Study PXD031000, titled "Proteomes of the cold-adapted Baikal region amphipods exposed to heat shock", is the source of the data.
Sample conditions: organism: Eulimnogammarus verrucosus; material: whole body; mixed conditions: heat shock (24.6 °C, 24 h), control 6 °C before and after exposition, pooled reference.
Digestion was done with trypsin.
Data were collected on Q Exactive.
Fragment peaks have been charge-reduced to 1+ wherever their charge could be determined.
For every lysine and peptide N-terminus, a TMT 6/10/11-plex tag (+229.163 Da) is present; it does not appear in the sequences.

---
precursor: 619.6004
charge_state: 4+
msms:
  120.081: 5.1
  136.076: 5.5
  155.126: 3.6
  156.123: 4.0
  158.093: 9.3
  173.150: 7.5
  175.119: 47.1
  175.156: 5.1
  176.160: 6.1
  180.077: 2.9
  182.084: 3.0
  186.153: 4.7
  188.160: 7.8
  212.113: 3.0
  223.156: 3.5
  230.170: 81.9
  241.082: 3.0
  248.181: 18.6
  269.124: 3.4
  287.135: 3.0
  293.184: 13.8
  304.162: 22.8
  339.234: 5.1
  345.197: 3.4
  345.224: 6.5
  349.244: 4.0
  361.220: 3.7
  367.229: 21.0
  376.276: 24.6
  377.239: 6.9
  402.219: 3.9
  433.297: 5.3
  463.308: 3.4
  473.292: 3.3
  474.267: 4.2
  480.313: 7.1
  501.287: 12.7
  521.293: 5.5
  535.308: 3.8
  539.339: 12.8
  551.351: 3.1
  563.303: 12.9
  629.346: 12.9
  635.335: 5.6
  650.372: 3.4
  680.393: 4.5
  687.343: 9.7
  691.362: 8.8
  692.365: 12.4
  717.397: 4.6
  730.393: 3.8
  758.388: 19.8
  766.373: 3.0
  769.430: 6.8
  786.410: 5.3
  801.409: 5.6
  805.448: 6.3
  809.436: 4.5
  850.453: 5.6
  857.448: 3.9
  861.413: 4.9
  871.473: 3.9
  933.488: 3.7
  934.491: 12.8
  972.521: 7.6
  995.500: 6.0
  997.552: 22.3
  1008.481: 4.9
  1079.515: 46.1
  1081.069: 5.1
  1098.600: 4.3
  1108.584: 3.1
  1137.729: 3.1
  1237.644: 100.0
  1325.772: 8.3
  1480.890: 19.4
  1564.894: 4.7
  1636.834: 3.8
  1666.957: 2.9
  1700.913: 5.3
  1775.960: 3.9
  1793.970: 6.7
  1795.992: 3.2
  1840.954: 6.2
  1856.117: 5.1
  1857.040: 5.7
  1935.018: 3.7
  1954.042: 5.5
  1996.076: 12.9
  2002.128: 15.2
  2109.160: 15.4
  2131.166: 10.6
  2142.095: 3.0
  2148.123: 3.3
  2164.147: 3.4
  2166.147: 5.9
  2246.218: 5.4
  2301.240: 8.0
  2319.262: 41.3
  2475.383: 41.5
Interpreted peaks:
230.170 whole tag
175.119 y1
2475.383 prec
367.229 b1
1480.890 y8
2109.160 y14
2002.128 b11
1996.076 y13
2131.166 b12
158.093 y1-NH3
480.313 b2
345.224 y3
995.500 b7
136.076 immonium Y
339.234 a1
680.393 b4
809.436 b5
474.267 y4
650.372 int(KYE)
1795.992 y11
551.351 b3
766.373 y6
1666.957 y10
Best candidate: HIAEEADKKYEEVAR
Confidence: 99%
Chemical formula: C101[13C]12H182N25[15N]3O33 | Monoisotopic mass: 2474.3738 Da | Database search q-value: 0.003 | Neutral mass: 2474.372 Da | Order taken from the database: A6-D7, Y10-E11, V13-A14